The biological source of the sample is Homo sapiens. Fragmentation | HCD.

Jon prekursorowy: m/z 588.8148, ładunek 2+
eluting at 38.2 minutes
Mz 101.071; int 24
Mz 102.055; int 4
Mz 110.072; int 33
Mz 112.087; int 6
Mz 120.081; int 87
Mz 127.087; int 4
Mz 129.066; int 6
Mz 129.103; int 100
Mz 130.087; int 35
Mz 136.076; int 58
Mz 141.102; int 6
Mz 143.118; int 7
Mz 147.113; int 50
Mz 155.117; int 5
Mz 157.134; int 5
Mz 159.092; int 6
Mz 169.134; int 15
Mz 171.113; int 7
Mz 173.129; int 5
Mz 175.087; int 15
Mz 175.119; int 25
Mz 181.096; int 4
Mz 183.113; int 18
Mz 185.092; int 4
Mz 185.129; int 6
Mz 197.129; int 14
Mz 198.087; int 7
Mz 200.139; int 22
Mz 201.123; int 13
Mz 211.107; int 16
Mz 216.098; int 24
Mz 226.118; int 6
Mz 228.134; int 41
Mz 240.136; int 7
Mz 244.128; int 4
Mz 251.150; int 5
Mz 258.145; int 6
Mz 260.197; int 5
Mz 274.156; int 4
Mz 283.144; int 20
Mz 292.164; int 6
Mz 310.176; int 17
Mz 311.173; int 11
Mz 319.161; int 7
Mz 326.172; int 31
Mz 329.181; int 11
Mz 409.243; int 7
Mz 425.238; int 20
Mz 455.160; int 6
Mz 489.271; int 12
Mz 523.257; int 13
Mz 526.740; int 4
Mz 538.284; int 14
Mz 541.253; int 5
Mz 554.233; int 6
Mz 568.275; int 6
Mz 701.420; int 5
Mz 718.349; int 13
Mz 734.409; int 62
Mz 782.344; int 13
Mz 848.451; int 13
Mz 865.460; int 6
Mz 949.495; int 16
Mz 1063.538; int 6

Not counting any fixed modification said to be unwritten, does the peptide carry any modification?
No, none to report.

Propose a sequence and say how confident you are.
INTNPVEVYK, probability 99%

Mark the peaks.
147.11 -> y1+; 310.18 -> y2+; 409.24 -> y3+; 538.28 -> y4+; 734.41 -> y6+; 848.45 -> y7+; 949.50 -> y8+; 1063.54 -> y9+; 228.13 -> b2+; 329.18 -> b3+; 129.10 -> y1-H2O+; 130.09 -> y1-NH3+; 292.16 -> y2-H2O+; 211.11 -> b2-NH3+; 311.17 -> b3-H2O+; 523.26 -> b5-NH3+; 200.14 -> a2+; 326.17 -> int(PVE); 425.24 -> int(PVEV); 102.06 -> imm(E); 136.08 -> imm(Y)